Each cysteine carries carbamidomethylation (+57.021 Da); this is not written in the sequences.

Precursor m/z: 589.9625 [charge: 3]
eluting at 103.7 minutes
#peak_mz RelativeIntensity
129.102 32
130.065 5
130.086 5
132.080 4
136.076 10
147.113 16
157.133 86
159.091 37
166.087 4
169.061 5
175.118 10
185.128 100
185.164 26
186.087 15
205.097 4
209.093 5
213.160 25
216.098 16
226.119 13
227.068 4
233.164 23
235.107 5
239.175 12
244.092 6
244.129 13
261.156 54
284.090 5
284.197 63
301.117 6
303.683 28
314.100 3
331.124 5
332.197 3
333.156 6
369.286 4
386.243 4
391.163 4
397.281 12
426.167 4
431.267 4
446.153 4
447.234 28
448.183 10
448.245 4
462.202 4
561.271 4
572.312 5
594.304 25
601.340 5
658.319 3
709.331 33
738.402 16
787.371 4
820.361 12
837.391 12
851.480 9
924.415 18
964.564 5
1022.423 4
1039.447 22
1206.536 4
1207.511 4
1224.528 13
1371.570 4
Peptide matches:
#1 ALVLFGQDSQDFWNK | 99%
Formula: C82H118N20O24
Monoisotopic mass: 1766.8628 Da
Precursor error: +1.6 ppm
Share of listed intensity explained: 76%
Bonds covered: 12 of 14
Protein: Nitroreductase family protein (IGS65_006525, A0AAX1K0X5)
Position in protein: 50-64
Species: Streptococcus mutans
Neutral mass: 1766.866 Da
Stretches of unproven order: A1-L2, G6-Q7
Fragment annotation: 147.113 y1 +K, 261.156 y2 +N, 447.234 y3 +W, 594.304 y4 +F, 709.331 y5 +D, 837.391 y6 +Q, 924.415 y7 +S, 1039.447 y8 +D, 1224.528 y10 +GQ, 185.128 b2 +AL, 284.197 b3 +V, 397.281 b4 +L, 129.102 y1-H2O, 130.086 y1-NH3, 244.129 y2-NH3, 820.361 y6-NH3, 1022.423 y8-NH3, 1207.511 y10-NH3, 157.133 a2, 369.286 a4, 185.164 internal-LV-CO, 186.087 internal-GQ, 205.097 internal-FG, 213.160 internal-LV, 216.098 internal-SQ, 244.092 internal-QD, 331.124 internal-QDS, 333.156 internal-FGQ, 391.163 internal-QDF, 446.153 internal-DSQD, 448.183 internal-FGQD, 159.091 imm. W
Likely also present: KSDMPVEAIDYFLLHQANIR, charge 4, m/z 590.81; its peaks: 175.118 y1, 462.202 b4, 601.340 y5, 658.319 b6, 738.402 y6, 851.480 y7, 964.564 y8

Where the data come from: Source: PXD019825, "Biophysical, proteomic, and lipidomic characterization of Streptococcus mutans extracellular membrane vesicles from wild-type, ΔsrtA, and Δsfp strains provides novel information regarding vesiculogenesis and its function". Sample origin: Streptococcus mutans serotype C. Experimental condition: material: cytoplasmic membrane; medium: Terleckyj defined medium; genotype: wild type. The proteins were cleaved with trypsin. Source instrument: Q Exactive HF.